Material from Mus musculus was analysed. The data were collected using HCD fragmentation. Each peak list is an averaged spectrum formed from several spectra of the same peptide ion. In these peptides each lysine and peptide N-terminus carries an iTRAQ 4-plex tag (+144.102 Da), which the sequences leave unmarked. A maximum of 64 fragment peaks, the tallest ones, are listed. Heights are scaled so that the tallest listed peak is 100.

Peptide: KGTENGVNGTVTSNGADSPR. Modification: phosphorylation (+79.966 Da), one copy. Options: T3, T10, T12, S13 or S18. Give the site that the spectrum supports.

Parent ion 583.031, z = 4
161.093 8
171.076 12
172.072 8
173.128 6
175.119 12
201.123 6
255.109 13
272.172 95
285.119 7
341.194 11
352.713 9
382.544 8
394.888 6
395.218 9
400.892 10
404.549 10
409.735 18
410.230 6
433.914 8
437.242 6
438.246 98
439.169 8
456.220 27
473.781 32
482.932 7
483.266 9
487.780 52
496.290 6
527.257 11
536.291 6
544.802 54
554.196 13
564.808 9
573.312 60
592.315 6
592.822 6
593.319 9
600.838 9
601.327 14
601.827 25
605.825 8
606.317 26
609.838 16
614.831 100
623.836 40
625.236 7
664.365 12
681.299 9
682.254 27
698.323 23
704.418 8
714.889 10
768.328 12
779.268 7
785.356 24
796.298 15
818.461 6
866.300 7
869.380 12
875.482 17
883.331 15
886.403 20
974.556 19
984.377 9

S18 is the modified position, so the peptide reads KGTENGVNGTVTSNGADS(+79.97)PR. The ions y4+ at 554.196, y6+ at 682.254 and y7+ at 796.298 fit S18 and not S13. Agreement with y6+ at 682.254, y7+ at 796.298 and y8+ at 883.331 is found for S18 but not for T12. Ion(s) b10++ at 623.836, y6+ at 682.254 and y7+ at 796.298: match for S18, no match for T10.

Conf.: 99%
Fragment assignments:
175.119: y1+
272.172: y2+
439.169: y3+
554.196: y4+
625.236: y5+
682.254: y6+
796.298: y7+
883.331: y8+
984.377: y9+
704.418: b4+
352.713: b4++
818.461: b5+
409.735: b5++
875.482: b6+
438.246: b6++
974.556: b7+
487.780: b7++
544.802: b8++
573.312: b9++
623.836: b10++
341.194: y3-H3PO4+
456.220: y4-H3PO4+
527.257: y5-H3PO4+
698.323: y7-H3PO4+
779.268: y7-NH3+
785.356: y8-H3PO4+
866.300: y8-NH3+
886.403: y9-H3PO4+
536.291: b8-NH3++
614.831: b10-H2O++
664.365: b11-H2O++
714.889: b12-H2O++
172.072: NG internal
173.128: TV-CO internal
201.123: TV internal
410.230: b5++ M+1